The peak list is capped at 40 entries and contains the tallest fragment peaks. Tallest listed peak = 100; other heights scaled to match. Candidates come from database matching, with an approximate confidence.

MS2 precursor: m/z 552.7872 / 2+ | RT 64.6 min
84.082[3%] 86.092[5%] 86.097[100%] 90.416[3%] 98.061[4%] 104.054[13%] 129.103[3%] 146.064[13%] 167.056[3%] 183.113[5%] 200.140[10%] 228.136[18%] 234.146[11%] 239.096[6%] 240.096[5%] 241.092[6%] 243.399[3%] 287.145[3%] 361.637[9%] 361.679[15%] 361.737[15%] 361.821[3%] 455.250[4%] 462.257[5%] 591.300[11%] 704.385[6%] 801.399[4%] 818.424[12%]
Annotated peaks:
- y2+, 234.146
- y4+, 462.257
- y5+, 591.300
- y6+, 704.385
- y7+, 818.424
- b2+, 287.145
- y1-H2O+, 129.103
- y7-NH3+, 801.399
- a1+, 146.064
- int. IN-CO, 200.140
- int. IN, 228.136
- imm(K-NH3), 84.082
- imm(L/I), 86.097
- imm(M), 104.054
Peptide call: [Acetyl]-MINIEDISK
Probability correct: 0.99
Other contenders: none
Modifications: acetylation on the N-terminus; Formula: C47H81N11O17S; Intensity explained: 71%; Bonds covered: 5 of 8; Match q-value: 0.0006

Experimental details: Origin (species): Dictyostelium discoideum. Proteins were digested with trypsin. Spectra were recorded on Q Exactive using HCD fragmentation.